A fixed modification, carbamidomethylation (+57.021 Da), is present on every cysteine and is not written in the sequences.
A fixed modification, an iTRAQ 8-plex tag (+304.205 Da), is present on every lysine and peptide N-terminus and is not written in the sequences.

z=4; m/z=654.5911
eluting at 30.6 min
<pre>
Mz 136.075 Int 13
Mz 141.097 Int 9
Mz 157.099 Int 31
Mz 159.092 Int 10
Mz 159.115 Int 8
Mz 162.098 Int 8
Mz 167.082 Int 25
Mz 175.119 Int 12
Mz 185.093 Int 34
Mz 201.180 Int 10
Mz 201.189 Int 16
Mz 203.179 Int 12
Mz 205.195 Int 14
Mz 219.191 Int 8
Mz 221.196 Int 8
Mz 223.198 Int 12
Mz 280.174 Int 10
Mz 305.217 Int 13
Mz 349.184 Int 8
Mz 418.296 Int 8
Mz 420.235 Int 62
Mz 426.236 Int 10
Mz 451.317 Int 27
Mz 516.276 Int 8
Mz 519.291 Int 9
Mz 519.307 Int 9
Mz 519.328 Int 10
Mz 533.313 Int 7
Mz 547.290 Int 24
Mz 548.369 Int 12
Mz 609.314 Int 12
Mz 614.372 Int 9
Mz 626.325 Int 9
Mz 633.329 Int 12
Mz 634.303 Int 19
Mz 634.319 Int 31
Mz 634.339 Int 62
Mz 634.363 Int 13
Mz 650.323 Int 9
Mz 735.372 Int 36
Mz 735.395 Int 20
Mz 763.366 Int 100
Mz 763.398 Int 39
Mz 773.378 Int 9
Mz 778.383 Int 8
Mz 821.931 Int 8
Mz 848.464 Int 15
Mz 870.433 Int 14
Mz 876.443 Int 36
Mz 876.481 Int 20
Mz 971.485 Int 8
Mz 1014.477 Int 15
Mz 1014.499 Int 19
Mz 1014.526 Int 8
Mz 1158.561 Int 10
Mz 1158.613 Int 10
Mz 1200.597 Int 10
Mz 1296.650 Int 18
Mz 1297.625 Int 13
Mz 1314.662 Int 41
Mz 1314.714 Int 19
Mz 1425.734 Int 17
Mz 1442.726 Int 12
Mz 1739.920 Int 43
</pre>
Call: DVDELPSLQPSVGSPSRPTSSR 99%
Mods: only the fixed ones
Elemental formula: C103[13C]7H183N32[15N]O40
Theoretical neutral mass: 2614.3505 Da
Mass error: -5.8 ppm
Share of listed intensity explained: 51%
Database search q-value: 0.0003
Organism: Felis catus
Order taken from the database: S7-L8, S11-R17, P18-T19
Peaks accounted for:
- 175.119: y1
- 349.184: y3
- 547.290: y5
- 609.314: y12++
- 1314.662: y13
- 1442.726: y14
- 821.931: y16++
- 1739.920: y17
- 420.235: b1
- 519.307: b2
- 634.339: b3
- 763.366: b4
- 773.378: y7-NH3
- 870.433: y8-NH3
- 1014.499: y10-NH3
- 1200.597: y12-NH3
- 1296.650: y13-H2O
- 1297.625: y13-NH3
- 1425.734: y14-NH3
- 157.099: internal VG
- 167.082: internal PS-H2O
- 185.093: internal PS
- 426.236: internal PSLQ
- 626.325: internal PSRPTS

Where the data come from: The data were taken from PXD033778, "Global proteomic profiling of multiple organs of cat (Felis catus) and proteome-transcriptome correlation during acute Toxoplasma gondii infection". The sample was obtained from Felis catus. Conditions of this sample: time: 7 days post-infection. The peptides come from proteins digested with trypsin. Acquisition instrument: TripleTOF 5600.